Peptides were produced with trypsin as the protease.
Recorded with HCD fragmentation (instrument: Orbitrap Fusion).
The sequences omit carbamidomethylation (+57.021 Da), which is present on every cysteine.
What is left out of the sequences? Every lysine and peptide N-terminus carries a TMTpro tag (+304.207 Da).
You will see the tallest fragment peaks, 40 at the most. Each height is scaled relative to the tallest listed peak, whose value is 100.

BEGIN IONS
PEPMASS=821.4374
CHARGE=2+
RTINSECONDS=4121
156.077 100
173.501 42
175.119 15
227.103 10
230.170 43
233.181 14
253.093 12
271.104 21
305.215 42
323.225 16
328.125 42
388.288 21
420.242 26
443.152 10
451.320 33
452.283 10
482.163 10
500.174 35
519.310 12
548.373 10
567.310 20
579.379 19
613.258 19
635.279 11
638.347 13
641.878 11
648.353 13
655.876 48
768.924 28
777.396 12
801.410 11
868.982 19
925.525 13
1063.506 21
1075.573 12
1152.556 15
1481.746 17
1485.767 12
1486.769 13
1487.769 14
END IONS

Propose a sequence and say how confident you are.
1. FDAYFDQK	very strong, 99%

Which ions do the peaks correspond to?
305.215 [whole tag]; 451.320 [y1]; 1063.506 [b6]; 567.310 [b2]; 579.379 [y2]; 638.347 [b3]; 1075.573 [y6]; 801.410 [b4]; 452.283 [b1]
Likely interfering peptide: DVEETKPELSLLGDGDH, charge 3, m/z 821.44; its peaks: 156.077 [y1]; 271.104 [y2]; 328.125 [y3]; 443.152 [y4]; 500.174 [y5]; 519.310 [b2]; 613.258 [y6]; 648.353 [b3]; 777.396 [b4]; 1152.556 [y11]